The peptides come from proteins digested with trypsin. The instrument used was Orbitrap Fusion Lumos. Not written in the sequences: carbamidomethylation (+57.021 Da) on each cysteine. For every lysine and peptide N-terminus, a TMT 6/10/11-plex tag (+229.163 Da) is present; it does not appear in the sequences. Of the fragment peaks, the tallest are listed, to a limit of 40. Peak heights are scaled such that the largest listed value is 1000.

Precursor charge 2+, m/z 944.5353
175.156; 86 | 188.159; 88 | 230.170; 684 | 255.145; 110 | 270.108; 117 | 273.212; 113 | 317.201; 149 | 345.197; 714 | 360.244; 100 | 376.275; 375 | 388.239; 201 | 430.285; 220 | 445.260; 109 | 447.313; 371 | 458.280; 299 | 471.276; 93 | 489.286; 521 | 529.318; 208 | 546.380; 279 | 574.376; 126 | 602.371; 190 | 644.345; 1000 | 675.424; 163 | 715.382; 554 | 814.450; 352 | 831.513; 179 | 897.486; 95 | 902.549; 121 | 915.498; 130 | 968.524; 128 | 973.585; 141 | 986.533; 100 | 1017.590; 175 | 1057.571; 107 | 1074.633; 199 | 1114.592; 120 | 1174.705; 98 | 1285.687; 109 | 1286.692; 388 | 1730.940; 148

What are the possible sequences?
* DIADAVTAAGVEVAK - 90%

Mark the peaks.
[(230.170, "whole tag"), (317.201, "a1"), (345.197, "b1"), (376.275, "y1"), (430.285, "a2"), (447.313, "y2"), (458.280, "b2"), (529.318, "b3"), (546.380, "y3"), (644.345, "b4"), (675.424, "y4"), (715.382, "b5"), (814.450, "b6"), (831.513, "y6"), (897.486, "b7-H2O"), (902.549, "y7"), (915.498, "b7"), (968.524, "b8-H2O"), (973.585, "y8"), (986.533, "b8"), (1057.571, "b9"), (1074.633, "y9"), (1114.592, "b10")]

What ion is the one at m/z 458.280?
At m/z 458.280: b2, corresponding to the first 2 residues (DI), charge 1+.